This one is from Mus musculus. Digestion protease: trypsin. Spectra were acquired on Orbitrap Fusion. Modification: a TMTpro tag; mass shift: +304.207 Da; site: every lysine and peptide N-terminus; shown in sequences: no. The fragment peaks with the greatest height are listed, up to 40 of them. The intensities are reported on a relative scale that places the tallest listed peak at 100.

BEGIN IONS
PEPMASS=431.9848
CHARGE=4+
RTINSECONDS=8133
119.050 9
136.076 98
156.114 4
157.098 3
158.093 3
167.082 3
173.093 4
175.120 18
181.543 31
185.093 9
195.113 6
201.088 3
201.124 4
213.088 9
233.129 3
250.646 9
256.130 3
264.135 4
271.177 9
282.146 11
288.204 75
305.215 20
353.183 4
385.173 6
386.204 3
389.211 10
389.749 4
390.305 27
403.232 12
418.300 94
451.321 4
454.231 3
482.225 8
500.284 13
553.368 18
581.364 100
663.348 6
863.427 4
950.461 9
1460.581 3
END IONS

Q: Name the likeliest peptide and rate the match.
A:
* LYPPSAEYPDLR - very high

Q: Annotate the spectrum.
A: 136.076 [Y immonium]; 157.098 [internal PS-CO]; 158.093 [y1-NH3]; 167.082 [internal PS-H2O]; 173.093 [internal AE-CO]; 175.120 [y1]; 185.093 [internal PS]; 195.113 [internal PP]; 201.088 [internal AE]; 213.088 [internal PD]; 250.646 [y4^2]; 256.130 [internal PSA]; 264.135 [internal PPS-H2O]; 271.177 [y2-NH3]; 282.146 [internal PPS]; 288.204 [y2]; 305.215 [whole tag]; 353.183 [internal PPSA]; 385.173 [internal PSAE]; 386.204 [y3-NH3]; 390.305 [a1]; 403.232 [y3]; 418.300 [b1]; 482.225 [internal PPSAE]; 500.284 [y4]; 553.368 [a2]; 581.364 [b2]; 663.348 [y5]; 863.427 [y7]; 950.461 [y8]